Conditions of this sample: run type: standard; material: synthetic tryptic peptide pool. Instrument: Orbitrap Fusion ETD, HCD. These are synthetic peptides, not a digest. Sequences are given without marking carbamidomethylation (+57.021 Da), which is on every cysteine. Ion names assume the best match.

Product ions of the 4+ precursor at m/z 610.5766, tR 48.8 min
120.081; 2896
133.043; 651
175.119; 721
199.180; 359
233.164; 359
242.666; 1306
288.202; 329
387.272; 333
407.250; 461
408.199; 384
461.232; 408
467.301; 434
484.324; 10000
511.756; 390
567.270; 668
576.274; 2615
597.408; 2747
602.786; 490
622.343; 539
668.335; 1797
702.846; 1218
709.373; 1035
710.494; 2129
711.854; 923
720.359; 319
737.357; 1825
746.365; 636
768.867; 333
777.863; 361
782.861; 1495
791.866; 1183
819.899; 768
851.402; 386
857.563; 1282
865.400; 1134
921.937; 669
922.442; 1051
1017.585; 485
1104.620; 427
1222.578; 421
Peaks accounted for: 120.081 (immonium F) | 133.043 (immonium C(cam)) | 175.119 (y1) | 242.666 (y4++) | 288.202 (y2) | 387.272 (y3) | 407.250 (b3) | 408.199 (b11+++) | 461.232 (b8++) | 467.301 (y4-NH3) | 484.324 (y4) | 511.756 (b9++) | 567.270 (b10-H2O++) | 576.274 (b10++) | 597.408 (y5) | 602.786 (b11-H2O++) | 622.343 (b5) | 668.335 (b12++) | 702.846 (b13-H2O++) | 709.373 (b6) | 710.494 (y6) | 711.854 (b13++) | 782.861 (b14-H2O++) | 791.866 (b14++) | 857.563 (y7) | 865.400 (b15++) | 921.937 (b16++) | 922.442 (b16++ M+1) | 1017.585 (y8) | 1104.620 (y9) | 1222.578 (b11)
Best match: RHLSQSPDTEALSCFLIPVLR (0.99)
PTMs: only the fixed ones | Monoisotopic mass: 2438.2740 Da | Error: +1.3 ppm | Backbone bonds with an ion: 16 of 20 | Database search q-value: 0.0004 | Neutral mass: 2438.277 Da